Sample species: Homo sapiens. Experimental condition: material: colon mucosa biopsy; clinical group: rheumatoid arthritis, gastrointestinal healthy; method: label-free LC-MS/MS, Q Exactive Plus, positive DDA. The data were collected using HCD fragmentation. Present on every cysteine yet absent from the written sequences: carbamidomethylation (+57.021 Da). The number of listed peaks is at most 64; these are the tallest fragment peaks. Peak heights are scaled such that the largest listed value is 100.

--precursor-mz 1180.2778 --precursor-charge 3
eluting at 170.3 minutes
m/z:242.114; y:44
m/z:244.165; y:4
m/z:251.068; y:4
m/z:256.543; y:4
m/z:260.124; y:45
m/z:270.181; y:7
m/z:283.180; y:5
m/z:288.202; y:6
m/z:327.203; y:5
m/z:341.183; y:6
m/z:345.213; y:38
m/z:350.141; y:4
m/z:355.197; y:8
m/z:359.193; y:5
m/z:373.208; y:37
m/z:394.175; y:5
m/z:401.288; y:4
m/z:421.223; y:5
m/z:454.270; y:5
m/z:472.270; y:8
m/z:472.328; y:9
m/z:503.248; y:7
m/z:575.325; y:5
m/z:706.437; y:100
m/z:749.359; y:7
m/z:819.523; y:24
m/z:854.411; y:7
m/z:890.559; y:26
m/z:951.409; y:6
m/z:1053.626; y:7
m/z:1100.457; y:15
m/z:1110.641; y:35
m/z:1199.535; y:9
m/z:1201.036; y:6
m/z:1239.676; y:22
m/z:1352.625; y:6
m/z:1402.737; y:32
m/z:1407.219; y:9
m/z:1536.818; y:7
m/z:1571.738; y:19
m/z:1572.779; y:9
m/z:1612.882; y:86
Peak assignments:
mz,ion
288.202,y(2)
401.288,y(3)
472.328,y(4)
706.437,y(6)
819.523,y(7)
890.559,y(8)
1053.626,y(9)
1110.641,y(10)
1239.676,y(11)
1402.737,y(12)
1612.882,y(14)
345.213,y(6)-NH3 2+
242.114,int. TTG-H2O
260.124,int. TTG
270.181,int. GIV
373.208,int. TTGI
503.248,int. PIYE
Proposed sequence: [Carbamyl]-SGRTTGIVMDSGDGVTHIVPIYEGYALPHAILR 0.90
PTMs: carbamylation on the N-terminus; Monoisotopic mass: 3537.8038 Da; Precursor error: +2.2 ppm; Explained intensity: 75%; Bond coverage: 11 of 32; Organism: Homo sapiens; Observed mass: 3537.812 Da; Order not fixed by the main ion series: S1-V19, P20-I21, P28-H29, L32-R33